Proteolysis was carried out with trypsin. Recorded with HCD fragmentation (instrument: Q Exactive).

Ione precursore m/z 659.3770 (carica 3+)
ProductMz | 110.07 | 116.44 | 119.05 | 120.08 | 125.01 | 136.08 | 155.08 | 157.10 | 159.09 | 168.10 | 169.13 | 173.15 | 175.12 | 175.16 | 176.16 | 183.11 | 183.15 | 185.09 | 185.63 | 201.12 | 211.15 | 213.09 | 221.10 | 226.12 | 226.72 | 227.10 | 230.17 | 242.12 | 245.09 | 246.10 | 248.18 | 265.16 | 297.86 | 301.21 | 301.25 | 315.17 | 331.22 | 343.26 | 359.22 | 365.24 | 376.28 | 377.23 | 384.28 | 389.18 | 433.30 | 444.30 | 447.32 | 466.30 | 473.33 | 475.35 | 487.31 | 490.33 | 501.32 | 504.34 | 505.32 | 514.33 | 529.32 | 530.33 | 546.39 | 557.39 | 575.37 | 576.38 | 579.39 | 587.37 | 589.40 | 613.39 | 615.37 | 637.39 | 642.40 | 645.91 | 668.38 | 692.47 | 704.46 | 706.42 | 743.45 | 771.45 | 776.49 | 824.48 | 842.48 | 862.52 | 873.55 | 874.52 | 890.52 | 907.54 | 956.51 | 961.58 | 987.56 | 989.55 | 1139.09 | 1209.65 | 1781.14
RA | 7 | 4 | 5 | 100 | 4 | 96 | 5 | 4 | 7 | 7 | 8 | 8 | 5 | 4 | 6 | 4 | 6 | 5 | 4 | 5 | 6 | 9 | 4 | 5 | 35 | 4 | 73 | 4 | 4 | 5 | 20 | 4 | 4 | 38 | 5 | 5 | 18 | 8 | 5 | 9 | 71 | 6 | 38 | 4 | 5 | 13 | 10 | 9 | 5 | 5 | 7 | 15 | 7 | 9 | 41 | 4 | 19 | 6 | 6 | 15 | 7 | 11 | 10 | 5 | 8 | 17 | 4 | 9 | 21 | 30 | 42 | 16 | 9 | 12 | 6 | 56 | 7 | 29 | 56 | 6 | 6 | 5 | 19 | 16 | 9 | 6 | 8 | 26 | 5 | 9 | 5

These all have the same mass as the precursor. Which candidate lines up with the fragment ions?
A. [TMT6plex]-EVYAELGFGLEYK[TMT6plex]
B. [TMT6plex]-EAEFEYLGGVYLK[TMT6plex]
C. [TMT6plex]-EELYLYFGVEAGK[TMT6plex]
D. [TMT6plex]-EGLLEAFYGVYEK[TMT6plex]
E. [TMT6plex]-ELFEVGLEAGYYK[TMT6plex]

Answer: D

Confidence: 99%
Fragment annotation: 120.08: imm F, 136.08: imm Y, 157.10: int GV, 221.10: int YG, 230.17: whole tag, 331.22: a1, 359.22: b1, 376.28: y1, 487.31: y2-H2O, 501.32: a3, 505.32: y2, 529.32: b3, 642.40: b4, 668.38: y3, 743.45: a5, 771.45: b5, 824.48: y5, 842.48: b6, 989.55: b7, 1209.65: b9